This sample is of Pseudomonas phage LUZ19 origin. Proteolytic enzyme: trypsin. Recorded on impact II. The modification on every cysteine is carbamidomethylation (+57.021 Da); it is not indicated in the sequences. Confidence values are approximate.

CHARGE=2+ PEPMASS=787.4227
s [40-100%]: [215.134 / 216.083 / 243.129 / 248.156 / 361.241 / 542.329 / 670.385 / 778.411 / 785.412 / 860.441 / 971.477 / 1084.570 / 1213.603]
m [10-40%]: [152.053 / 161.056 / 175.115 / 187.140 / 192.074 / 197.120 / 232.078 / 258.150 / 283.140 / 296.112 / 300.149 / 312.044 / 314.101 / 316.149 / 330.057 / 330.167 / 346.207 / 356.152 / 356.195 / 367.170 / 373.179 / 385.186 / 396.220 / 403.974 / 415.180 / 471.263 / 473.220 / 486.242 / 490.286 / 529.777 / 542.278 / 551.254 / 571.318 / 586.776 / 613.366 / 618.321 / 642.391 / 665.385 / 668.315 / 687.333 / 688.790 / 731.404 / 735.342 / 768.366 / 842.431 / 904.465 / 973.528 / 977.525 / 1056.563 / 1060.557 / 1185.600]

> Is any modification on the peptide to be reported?
None.

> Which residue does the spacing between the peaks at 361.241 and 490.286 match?
The two peaks differ by 129.045; this matches glutamate (E), residue mass 129.043.

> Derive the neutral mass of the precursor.
The neutral mass is 1572.831 Da, from (m/z − 1.00728) × 2.

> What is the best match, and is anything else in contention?
* RIEATVDGELELTK, 0.99

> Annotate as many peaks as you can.
248.156 [y2], 361.241 [y3], 490.286 [y4], 904.465 [y8], 571.318 [b5], 670.385 [b6], 785.412 [b7], 842.431 [b8], 971.477 [b9], 486.242 [b9++], 1084.570 [b10], 1213.603 [b11], 642.391 [a6], 1056.563 [a10], 1185.600 [a11], 778.411 [prec-H2O++], 316.149 [int TVD], 415.180 [int DGEL]

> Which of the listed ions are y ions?
y2, y3, y4 and y8.

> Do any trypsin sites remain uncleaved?
1 skipped, after R1.